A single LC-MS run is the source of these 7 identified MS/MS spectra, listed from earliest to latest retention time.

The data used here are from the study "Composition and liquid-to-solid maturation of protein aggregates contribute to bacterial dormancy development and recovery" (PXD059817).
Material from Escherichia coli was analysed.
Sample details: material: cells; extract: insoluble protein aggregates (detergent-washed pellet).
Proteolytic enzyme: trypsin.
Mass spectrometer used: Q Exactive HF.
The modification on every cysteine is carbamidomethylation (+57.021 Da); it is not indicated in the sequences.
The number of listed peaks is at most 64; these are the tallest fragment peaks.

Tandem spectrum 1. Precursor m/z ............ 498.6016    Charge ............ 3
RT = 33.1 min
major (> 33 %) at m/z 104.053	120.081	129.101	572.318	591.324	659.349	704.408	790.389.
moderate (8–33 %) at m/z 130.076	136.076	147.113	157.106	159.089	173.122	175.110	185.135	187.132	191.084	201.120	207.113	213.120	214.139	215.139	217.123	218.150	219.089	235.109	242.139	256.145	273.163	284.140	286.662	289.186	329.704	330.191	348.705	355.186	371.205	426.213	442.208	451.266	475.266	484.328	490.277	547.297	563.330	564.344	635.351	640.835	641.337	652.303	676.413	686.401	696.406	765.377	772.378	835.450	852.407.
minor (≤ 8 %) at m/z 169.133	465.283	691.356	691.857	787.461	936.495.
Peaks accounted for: y1 = 147.113 | y2 = 218.150 | y3 = 289.186 | y4 = 475.266 | y5 = 572.318 | y5^2 = 286.662 | y6 = 659.349 | y7 = 790.389 | b4 = 490.277 | b5 = 591.324 | b6 = 704.408 | b7 = 835.450 | y1-H2O = 129.101 | y6-H2O = 641.337 | y7-H2O = 772.378 | b6-H2O = 686.401 | a5 = 563.330 | a6 = 676.413 | internal TI = 215.139 | internal PW-CO = 256.145 | internal PW = 284.140 | internal PWAA = 426.213 | internal SPWA = 442.208 | Imm-M = 104.053 | Imm-Y = 136.076 | Imm-W = 159.089
Sequence: RYLGTIMSPWAAK (confidence 99%)
Backbone bonds with an ion: 9 of 12

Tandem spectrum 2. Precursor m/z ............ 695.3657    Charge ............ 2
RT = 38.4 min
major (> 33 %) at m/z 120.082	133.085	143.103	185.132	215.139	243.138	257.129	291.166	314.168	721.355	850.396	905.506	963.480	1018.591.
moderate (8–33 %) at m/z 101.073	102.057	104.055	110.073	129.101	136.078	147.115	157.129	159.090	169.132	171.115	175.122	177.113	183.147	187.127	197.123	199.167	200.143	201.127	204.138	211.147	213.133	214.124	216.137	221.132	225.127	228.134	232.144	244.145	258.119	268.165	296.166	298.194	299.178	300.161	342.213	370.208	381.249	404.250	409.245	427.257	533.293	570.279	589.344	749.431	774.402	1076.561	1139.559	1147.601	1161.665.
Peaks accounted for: y1 = 147.115 | y2 = 204.138 | y3 = 291.166 | y4 = 404.250 | y5 = 533.293 | y7 = 721.355 | y8 = 850.396 | y9 = 963.480 | y10 = 1076.561 | y11 = 1147.601 | b2 = 243.138 | b3 = 314.168 | b4 = 427.257 | y1-H2O = 129.101 | b2-H2O = 225.127 | b3-H2O = 296.166 | b4-H2O = 409.245 | a1 = 102.057 | a2 = 215.139 | Imm-M = 104.055
Sequence: ELALLEGMEISGK (confidence 99%)
Backbone bonds with an ion: 10 of 12

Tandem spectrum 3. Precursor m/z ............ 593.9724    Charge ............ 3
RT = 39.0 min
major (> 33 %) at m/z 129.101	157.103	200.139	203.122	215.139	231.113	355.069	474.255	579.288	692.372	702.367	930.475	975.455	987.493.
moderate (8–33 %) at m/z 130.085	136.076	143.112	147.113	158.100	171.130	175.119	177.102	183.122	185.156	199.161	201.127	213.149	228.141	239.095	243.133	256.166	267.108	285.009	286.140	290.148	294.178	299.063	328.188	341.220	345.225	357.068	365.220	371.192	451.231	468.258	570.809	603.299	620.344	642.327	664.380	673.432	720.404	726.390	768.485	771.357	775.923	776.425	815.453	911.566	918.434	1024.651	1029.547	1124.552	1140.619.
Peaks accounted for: y1 = 147.113 | y2 = 294.178 | y3 = 365.220 | y5 = 642.327 | y6 = 771.357 | y7 = 918.434 | y8 = 975.455 | b2 = 267.108 | b4 = 451.231 | b5 = 579.288 | b5^2 = 290.148 | b6 = 692.372 | y1-H2O = 129.101 | y1-NH3 = 130.085 | a6 = 664.380 | Imm-Y = 136.076
Sequence: HELAQLLGFENYAFK (confidence 99%)
Backbone bonds with an ion: 11 of 14

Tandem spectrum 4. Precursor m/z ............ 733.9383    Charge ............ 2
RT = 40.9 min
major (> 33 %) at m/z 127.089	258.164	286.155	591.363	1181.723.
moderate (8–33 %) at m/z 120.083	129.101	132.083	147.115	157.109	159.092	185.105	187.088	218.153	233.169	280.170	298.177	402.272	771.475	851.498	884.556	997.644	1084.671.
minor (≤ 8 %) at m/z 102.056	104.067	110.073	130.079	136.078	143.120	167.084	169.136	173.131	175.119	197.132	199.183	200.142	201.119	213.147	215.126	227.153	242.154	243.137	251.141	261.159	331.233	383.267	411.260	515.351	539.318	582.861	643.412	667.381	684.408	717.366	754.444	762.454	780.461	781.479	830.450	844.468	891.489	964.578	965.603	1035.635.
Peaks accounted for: y1 = 147.115 | y2 = 218.153 | y3 = 331.233 | y4 = 402.272 | y5 = 515.351 | y6 = 643.412 | y7 = 771.475 | y8 = 884.556 | y9 = 997.644 | y10 = 1084.671 | y11 = 1181.723 | y11^2 = 591.363 | y12^2 = 684.408 | b2 = 286.155 | y1-H2O = 129.101 | y7-NH3 = 754.444 | y11-NH3^2 = 582.861 | a2 = 258.164 | internal PSI = 298.177 | internal PSIL = 411.260 | internal PSILQ = 539.318 | internal PSILQQ = 667.381 | Imm-W = 159.092
Sequence: VWPSILQQIAIAK (confidence 99%)
Backbone bonds with an ion: 12 of 12

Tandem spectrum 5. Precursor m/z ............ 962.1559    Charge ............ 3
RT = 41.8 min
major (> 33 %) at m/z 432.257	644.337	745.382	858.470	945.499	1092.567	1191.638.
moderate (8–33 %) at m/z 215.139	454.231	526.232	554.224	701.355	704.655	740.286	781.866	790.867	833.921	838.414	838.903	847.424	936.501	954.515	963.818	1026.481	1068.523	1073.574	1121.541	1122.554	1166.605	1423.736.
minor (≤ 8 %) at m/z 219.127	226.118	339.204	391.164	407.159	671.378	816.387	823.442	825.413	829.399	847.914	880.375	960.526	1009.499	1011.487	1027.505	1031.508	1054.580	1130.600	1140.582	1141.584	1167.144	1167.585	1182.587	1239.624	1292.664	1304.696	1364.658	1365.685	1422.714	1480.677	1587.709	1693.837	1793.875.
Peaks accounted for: y4 = 432.257 | y6 = 644.337 | y7 = 745.382 | y8 = 858.470 | y9 = 945.499 | y10 = 1092.567 | y11 = 1191.638 | b4 = 391.164 | b5 = 554.224 | b9 = 1026.481 | b12 = 1364.658 | b14^2 = 790.867 | b15 = 1693.837 | b15^2 = 847.424 | b8-H2O = 880.375 | b14-H2O^2 = 781.866 | b15-H2O^2 = 838.414 | b15-NH3^2 = 838.903 | a5 = 526.232 | internal TL = 215.139 | internal PQ = 226.118 | internal PQI = 339.204 | internal PQID = 454.231
Sequence: AFDGYWGTKPQIDTLVFSITPDASVR (confidence 90%)
Backbone bonds with an ion: 12 of 25

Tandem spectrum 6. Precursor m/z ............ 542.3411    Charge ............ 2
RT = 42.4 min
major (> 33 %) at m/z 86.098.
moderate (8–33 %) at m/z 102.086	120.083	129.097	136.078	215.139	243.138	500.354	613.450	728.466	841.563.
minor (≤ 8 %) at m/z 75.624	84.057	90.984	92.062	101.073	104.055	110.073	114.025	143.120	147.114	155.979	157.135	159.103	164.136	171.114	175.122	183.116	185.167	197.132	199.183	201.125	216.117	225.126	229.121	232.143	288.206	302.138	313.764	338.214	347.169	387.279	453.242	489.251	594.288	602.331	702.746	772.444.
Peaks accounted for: y1 = 175.122 | y2 = 288.206 | y3 = 387.279 | y4 = 500.354 | y5 = 613.450 | y6 = 728.466 | y7 = 841.563 | b2 = 243.138 | b2-H2O = 225.126 | b3-H2O = 338.214 | b4-H2O = 453.242 | a2 = 215.139 | internal LD-CO = 201.125 | internal LD = 229.121 | Imm-L/I = 86.098
Sequence: ELLDLLVLR (confidence 99%)
Backbone bonds with an ion: 7 of 8

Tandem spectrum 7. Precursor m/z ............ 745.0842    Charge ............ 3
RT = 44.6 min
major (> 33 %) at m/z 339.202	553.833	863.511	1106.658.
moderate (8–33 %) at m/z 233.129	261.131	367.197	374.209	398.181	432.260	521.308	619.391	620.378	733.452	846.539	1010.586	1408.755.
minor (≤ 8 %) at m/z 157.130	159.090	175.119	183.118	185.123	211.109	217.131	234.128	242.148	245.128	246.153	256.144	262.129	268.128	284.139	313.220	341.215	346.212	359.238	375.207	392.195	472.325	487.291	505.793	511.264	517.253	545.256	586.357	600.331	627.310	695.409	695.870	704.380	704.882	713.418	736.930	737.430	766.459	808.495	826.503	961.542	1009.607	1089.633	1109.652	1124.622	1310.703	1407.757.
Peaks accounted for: y1 = 175.119 | y2 = 246.153 | y3 = 359.238 | y4 = 472.325 | y5 = 619.391 | y6 = 766.459 | y7 = 863.511 | y7^2 = 432.260 | y8 = 1010.586 | y8^2 = 505.793 | y9 = 1124.622 | y10 = 1310.703 | y11 = 1407.757 | y11^2 = 704.380 | b3 = 242.148 | b4 = 341.215 | b7 = 600.331 | b8 = 713.418 | b9 = 826.503 | y11-NH3^2 = 695.870 | b8-H2O = 695.409 | b9-H2O = 808.495 | a4 = 313.220 | internal FPF = 392.195 | internal PWN = 398.181 | internal LPWN = 511.264 | Imm-W = 159.090 | y11^2+i = 704.882 | y11+i = 1408.755
Sequence: ALGVTTGILPWNFPFFLIAR (confidence 99%)
Backbone bonds with an ion: 15 of 19
Likely co-fragmented peptide: QVGVPYIIVFLNK (2+, m/z 745.44): y4 = 521.308 | y5 = 620.378 | y7 = 846.539 | y8 = 1009.607 | y9 = 1106.658